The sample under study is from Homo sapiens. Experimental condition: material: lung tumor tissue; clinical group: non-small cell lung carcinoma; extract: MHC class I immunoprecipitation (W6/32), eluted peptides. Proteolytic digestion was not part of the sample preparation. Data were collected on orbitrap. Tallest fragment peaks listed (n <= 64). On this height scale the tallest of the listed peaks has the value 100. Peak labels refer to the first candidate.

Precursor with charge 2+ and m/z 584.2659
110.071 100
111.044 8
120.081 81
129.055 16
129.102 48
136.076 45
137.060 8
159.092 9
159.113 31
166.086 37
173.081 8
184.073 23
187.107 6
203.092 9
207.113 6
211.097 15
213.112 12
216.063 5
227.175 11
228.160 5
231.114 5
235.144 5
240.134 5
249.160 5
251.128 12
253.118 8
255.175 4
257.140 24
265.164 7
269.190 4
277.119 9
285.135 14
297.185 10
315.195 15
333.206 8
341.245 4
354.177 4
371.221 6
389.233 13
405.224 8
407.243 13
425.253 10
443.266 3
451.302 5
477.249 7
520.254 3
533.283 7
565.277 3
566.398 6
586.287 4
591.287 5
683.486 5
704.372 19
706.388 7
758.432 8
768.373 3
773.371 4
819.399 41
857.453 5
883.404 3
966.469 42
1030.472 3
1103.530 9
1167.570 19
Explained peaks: y1 (166.086), y6 (768.373), y7 (883.404), y8 (1030.472), b2 (285.135), y3-CH4SO (405.224), y4-CH4SO (520.254), y5-CH4SO (591.287), y6-CH4SO (704.372), y7-CH4SO (819.399), y8-CH4SO (966.469), a2 (257.140), imm(H) (110.071), imm(F) (120.081)
Candidate: HFDLADRM(ox)F - 0.90
Modifications: oxidation on M8
Theoretical neutral mass: 1166.5179 Da
Explained intensity: 43%
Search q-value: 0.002
Protein match: WD repeat and FYVE domain-containing protein 3 (WDFY3, Q8IZQ1)
Neutral mass: 1166.517 Da